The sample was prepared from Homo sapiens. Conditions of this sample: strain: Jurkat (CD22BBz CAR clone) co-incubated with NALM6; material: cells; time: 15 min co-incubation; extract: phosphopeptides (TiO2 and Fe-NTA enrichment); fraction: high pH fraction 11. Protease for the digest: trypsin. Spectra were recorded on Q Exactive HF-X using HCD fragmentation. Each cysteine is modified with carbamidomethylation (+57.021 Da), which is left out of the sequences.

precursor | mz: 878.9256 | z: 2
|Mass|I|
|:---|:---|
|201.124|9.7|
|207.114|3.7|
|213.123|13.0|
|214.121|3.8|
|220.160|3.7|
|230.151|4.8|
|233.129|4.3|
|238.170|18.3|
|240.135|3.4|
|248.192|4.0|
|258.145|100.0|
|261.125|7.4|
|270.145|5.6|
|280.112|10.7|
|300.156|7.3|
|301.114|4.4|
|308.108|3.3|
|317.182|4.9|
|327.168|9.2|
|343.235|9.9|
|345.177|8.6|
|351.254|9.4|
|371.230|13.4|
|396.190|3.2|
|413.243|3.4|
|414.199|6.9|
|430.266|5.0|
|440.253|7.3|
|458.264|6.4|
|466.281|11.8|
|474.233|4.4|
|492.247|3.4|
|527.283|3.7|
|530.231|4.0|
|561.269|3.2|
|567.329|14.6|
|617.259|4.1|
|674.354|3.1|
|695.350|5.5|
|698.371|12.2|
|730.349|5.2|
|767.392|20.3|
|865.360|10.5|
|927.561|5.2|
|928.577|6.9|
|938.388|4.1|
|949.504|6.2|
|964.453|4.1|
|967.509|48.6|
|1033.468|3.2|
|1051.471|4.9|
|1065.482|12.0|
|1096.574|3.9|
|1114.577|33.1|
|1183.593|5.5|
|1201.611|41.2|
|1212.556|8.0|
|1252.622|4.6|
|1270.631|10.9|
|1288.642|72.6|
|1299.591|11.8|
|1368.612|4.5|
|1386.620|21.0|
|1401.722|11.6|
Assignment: SGLLSSFSLS[Phospho]MTDLSK[Label:2H(4)]
ID confidence: almost certain, 98%
Theoretical neutral mass: 1755.8304 Da
Precursor mass error: +3.6 ppm
Intensity explained: 72%
Backbone bonds with an ion: 10 of 15
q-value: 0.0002
Protein match: Kinesin-like protein KIF16B (KIF16B, Q96L93)
Order not fixed by the main ion series: S1-L3, S8-S10, S15-K16
Labelled peaks:
y2 +SK[Label:2H(4)]	238.17
y3 +L	351.25
y4 +D	466.28
y5 +T	567.33
y6 +M	698.37
y9 +SLS[Phospho]	1065.48
y10 +F	1212.56
y11 +S	1299.59
y12 +S	1386.62
b3 +SGL	258.15
b4 +L	371.23
b5 +S	458.26
y2-H2O	220.16
y7-H3PO4	767.39
y9-H3PO4	967.51
y10-H3PO4	1114.58
y11-H3PO4	1201.61
y12-H3PO4	1288.64
y12-H2O	1368.61
y13-H3PO4	1401.72
b3-H2O	240.14
b5-H2O	440.25
b6-H2O	527.28
b7-H2O	674.35
a3	230.15
a4	343.24
a5	430.27
internal-LS	201.12